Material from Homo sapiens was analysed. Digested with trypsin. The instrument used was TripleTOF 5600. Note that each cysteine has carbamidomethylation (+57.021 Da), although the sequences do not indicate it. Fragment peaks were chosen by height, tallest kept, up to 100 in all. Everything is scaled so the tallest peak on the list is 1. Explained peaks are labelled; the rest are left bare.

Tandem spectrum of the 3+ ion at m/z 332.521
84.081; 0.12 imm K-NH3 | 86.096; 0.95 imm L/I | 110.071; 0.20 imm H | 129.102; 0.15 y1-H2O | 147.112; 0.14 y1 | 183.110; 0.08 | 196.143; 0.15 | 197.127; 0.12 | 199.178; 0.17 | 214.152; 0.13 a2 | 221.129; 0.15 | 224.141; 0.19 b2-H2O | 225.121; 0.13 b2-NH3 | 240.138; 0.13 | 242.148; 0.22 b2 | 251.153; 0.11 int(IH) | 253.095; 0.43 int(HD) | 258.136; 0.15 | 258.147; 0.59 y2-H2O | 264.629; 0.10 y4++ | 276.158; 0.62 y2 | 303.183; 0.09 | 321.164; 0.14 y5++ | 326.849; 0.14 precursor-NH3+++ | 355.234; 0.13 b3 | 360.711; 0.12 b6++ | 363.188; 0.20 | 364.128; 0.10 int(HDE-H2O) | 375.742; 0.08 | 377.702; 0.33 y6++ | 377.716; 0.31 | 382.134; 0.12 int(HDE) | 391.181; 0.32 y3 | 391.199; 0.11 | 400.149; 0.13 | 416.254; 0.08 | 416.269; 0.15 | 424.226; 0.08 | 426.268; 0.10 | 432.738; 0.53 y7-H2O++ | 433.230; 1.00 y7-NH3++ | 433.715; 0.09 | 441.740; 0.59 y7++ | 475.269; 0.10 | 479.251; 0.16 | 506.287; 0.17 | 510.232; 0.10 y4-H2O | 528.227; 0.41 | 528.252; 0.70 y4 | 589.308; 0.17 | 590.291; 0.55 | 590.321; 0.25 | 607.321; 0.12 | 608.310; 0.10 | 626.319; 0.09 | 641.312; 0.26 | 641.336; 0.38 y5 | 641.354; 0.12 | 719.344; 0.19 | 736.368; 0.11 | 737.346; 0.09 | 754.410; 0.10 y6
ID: IQLIHDEK
Confidence: confident, 99%
Close rivals: -
Modified residues: none | Backbone bonds with an ion: 7 of 7 | Protein's organism: Homo sapiens | Measured neutral mass: 994.541 Da | Order not fixed by the main ion series: none